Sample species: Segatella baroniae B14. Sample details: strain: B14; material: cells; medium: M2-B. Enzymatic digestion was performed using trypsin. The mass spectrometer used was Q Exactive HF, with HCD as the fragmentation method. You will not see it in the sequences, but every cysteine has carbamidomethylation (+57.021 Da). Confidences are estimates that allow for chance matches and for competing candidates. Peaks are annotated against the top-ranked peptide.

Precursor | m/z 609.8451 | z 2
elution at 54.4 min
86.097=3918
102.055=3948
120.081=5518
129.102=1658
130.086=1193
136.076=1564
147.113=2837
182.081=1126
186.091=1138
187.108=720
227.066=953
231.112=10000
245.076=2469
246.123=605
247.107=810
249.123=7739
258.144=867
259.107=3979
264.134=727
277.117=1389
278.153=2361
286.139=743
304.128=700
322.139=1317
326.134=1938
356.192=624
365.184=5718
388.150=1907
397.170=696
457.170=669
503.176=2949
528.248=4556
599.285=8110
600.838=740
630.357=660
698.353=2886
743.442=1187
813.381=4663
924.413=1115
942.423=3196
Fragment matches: y1 at 147.11, y5 at 630.36, y6 at 743.44, y1-H2O at 129.10, y1-NH3 at 130.09, y2-NH3 at 258.14, a2 at 264.13, parent-H2O++ at 600.84, Imm-L/I at 86.10, Imm-Y at 136.08
Leading candidate: QYAIIQNIQK - strong
PTMs: none | Monoisotopic mass: 1217.6768 Da | Precursor error: -1.0 ppm | Source protein: M6 family metalloprotease domain protein (PBR_2582, D8DYT7) | Neutral mass: 1217.676 Da
Further peaks fit a co-eluting peptide: EFEDVAYSMK [z=2] - b2 at 277.12, y2 at 278.15, y3 at 365.18, y4 at 528.25, y5 at 599.29, y6 at 698.35, y7 at 813.38, y8 at 942.42